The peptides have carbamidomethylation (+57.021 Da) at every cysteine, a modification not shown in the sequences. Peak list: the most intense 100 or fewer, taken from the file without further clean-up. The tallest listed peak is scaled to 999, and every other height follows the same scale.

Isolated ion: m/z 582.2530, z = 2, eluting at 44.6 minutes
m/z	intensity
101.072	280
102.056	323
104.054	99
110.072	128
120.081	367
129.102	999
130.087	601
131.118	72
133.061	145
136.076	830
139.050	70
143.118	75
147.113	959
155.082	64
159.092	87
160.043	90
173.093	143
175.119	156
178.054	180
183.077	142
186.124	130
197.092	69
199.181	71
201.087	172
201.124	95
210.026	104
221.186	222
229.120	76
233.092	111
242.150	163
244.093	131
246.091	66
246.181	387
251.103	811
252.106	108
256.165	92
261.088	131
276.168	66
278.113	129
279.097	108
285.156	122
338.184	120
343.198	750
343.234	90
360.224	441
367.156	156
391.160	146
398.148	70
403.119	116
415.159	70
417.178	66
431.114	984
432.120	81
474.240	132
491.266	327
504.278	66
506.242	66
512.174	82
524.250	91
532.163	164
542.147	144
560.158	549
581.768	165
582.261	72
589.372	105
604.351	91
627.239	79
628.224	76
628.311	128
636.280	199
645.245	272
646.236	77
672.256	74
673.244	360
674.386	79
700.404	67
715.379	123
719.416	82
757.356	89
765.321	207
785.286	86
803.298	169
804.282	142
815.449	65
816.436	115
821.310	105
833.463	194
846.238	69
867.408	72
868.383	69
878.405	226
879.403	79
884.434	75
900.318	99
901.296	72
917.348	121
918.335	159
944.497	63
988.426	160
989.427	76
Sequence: DYQELMNVK with an aluminium ion in place of three protons (+23.958 Da); the site is not settled
Est. probability: 90%
Fragment annotation: 147.11: y1, 246.18: y2, 360.22: y3, 491.27: y4, 604.35: y5, 757.36: y6, 279.10: b2, 560.16: b4, 673.24: b5, 804.28: b6, 129.10: y1-H2O, 130.09: y1-NH3, 343.20: y3-NH3, 474.24: y4-NH3, 868.38: y7-NH3, 261.09: b2-H2O, 542.15: b4-H2O, 900.32: b7-H2O, 901.30: b7-NH3, 251.10: a2, 532.16: a4, 645.25: a5, 246.09: MN internal, 512.17: E[+23.9581]LMN internal, 101.07: Q immonium, 104.05: M immonium, 136.08: Y immonium, 252.11: a2 iso1

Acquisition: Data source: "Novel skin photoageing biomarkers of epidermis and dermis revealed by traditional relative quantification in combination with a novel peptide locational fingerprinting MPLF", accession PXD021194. The sample under study is from Homo sapiens. Sample conditions: material: skin epidermis. Digestion: trypsin. The instrument in this experiment was Q Exactive; ions were fragmented by HCD.